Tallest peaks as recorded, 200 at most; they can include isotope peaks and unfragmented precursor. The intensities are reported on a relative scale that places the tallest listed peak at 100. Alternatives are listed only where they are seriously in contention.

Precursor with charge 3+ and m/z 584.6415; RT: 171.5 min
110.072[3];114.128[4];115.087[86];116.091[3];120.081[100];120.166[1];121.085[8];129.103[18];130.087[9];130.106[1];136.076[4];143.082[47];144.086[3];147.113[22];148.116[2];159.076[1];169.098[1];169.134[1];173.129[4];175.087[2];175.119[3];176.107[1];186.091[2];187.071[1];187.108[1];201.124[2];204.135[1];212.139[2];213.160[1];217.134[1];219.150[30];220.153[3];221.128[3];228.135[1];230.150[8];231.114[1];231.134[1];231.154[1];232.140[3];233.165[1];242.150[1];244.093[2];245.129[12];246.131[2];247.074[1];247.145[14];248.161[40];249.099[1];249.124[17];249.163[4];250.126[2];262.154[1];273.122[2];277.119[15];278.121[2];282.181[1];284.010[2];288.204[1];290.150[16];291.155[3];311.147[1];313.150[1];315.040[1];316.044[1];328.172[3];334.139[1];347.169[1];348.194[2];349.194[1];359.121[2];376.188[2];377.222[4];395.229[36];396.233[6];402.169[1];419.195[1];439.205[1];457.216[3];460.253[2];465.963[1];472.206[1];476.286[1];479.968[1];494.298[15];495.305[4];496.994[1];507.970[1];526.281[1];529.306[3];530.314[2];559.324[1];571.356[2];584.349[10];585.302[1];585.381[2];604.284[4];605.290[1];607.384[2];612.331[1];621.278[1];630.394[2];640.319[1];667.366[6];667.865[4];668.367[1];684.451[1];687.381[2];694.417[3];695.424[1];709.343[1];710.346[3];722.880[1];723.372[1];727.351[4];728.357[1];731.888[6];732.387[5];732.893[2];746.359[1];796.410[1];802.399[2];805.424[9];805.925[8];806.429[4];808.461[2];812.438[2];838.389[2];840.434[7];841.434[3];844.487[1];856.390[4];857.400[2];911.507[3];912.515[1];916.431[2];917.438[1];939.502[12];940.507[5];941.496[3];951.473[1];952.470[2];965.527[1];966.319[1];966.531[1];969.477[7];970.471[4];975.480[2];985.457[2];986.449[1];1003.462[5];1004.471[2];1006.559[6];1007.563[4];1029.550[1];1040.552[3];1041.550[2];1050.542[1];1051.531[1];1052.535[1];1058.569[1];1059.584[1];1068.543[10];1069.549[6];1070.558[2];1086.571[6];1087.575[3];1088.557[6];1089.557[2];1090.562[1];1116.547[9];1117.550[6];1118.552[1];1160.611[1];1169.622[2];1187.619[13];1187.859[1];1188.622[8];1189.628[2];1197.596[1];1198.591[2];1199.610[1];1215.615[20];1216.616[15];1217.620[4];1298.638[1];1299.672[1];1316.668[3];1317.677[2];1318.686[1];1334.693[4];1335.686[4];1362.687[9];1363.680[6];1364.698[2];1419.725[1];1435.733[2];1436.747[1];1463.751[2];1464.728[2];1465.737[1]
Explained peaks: y1 at 147.11, y2 at 248.16, y3 at 395.23, y4 at 494.30, y5 at 607.38, y6 at 694.42, y7 at 808.46, y9 at 1006.56, y12++ at 667.37, y13++ at 731.89, y14++ at 805.42, b1 at 143.08, b2 at 290.15, b3 at 419.20, b6 at 746.36, y1-H2O at 129.10, y1-NH3 at 130.09, y2-H2O at 230.15, y2-NH3 at 231.13, y3-H2O at 377.22, y4-H2O at 476.29, y13-H2O++ at 722.88, y13-NH3++ at 723.37, y14-H2O++ at 796.41, a1 at 115.09, a2 at 262.15, int(EG-CO) at 159.08, int(SI-CO) at 173.13, int(EG) at 187.07, int(SI) at 201.12, int(IV) at 213.16, int(VF-CO) at 219.15, int(FT-CO) at 221.13, int(FT-H2O) at 231.11, int(VF) at 247.15, int(FT) at 249.12, int(FE) at 277.12, int(PTN) at 313.15, int(GNR) at 328.17, int(FEG) at 334.14, int(VFT) at 348.19, int(EGNR) at 457.22, imm(F) at 120.08, a1 iso1 at 116.09, imm(F) iso1 at 121.09, y1-H2O iso1 at 130.11, b1 iso1 at 144.09, y1 iso1 at 148.12, int(VF-CO) iso1 at 220.15, y2-H2O iso1 at 231.15, y2 iso1 at 249.16, int(FT) iso1 at 250.13, int(FE) iso1 at 278.12, b2 iso1 at 291.16, int(VFT) iso1 at 349.19, y3 iso1 at 396.23, y4 iso1 at 495.31, y12++ iso1 at 667.87, y12++ iso2 at 668.37, y6 iso1 at 695.42, y13++ iso1 at 732.39, y13++ iso2 at 732.89, y14++ iso1 at 805.93, y14++ iso2 at 806.43, y9 iso1 at 1007.56
Top hit: [+43.0058]-VFEGNRPTNSIVFTK (99%)
Elemental formula: C78H122N22O24
Error: +1.4 ppm
Matched intensity: 63%
Bonds covered: 11 of 14
Source protein: Glucose-6-phosphate isomerase (GPI, P06744)
Position in protein: 467-481
Organism: Homo sapiens
Measured neutral mass: 1750.903 Da
Order not shown by the fragments: G4-R6, P7-T8

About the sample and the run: The sample was obtained from Homo sapiens. The sample: strain: HEK293T; material: cells; method: Q Exactive, data-dependent MS/MS. Peptides were produced with trypsin as the protease. Fragmentation mode: HCD.